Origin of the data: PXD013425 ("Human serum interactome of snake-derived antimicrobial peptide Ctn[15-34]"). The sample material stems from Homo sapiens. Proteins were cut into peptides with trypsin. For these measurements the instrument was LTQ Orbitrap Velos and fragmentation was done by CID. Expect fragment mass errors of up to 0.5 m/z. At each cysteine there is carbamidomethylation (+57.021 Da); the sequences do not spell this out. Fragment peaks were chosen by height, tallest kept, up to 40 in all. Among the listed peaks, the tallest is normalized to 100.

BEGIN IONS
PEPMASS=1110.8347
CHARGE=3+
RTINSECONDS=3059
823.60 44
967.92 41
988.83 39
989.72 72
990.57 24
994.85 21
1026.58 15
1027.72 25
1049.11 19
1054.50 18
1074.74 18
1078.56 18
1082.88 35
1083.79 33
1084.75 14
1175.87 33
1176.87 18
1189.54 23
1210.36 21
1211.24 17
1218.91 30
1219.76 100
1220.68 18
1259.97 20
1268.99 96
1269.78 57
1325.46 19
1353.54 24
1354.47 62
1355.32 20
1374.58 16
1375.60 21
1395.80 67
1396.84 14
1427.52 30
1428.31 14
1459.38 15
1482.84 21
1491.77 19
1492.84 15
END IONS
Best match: WYQM(ox)GIVSWGEGCDRDGKYGFYTHVFR
Chance of being right: 0.90
Next best: n/a
Precursor mass error: +0.3 ppm
Share of listed intensity explained: 37%
Bonds covered: 12 of 26
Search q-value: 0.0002
Order taken from the database: M4-I6, G10-E11, G12-D14, R15-D16, G17-K18, G20-R27
Ions assigned:
1268.99 → y21^2
989.72 → y16^2
823.60 → y13^2
1082.88 → y18^2
1175.87 → y19^2
1427.52 → y24^2
1218.91 → y20^2
1353.54 → b11 or y23^2
1189.54 → y9
994.85 → y25^3
1049.11 → y26^3
1374.58 → y11
1026.58 → y8